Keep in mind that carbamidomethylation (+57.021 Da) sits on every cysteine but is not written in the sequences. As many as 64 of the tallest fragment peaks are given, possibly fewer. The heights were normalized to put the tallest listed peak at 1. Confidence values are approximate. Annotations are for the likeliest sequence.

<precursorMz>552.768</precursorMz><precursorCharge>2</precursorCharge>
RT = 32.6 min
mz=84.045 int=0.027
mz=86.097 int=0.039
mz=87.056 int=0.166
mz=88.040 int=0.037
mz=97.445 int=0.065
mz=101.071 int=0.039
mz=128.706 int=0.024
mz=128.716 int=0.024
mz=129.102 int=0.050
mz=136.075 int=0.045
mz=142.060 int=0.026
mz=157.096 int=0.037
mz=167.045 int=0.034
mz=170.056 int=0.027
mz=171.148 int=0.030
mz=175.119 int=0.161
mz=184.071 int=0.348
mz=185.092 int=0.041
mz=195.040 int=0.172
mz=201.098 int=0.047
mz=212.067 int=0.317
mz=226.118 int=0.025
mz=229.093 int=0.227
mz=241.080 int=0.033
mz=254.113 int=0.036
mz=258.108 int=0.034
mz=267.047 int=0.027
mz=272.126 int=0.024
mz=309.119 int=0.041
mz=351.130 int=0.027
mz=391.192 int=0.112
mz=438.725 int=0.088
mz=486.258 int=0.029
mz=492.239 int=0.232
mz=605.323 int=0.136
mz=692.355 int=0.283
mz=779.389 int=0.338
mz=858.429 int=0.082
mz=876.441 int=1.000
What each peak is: 175.12 y1 | 391.19 y3 | 492.24 y4 | 605.32 y5 | 692.36 y6 | 779.39 y7 | 876.44 y8 | 438.73 y8(2+) | 229.09 b2 | 858.43 y8-H2O | 212.07 b2-NH3 | 309.12 b3-NH3 | 87.06 a1 | 201.10 a2 | 157.10 internal PS-CO | 185.09 internal PS | 254.11 internal PSS-H2O | 272.13 internal PSS | 486.26 internal PSSLT | 84.05 immonium E-H2O | 86.10 immonium L/I
ID: NNPSSLTSER
Est. probability: 0.99
Chemical formula: C43H73N15O19 | Intensity explained: 76% | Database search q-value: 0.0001 | Species: Plasmodium berghei | Observed mass: 1103.521 Da | Order taken from the database: S8-E9

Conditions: Proteolysis was carried out with trypsin. Mass spectrometer: Q Exactive Plus.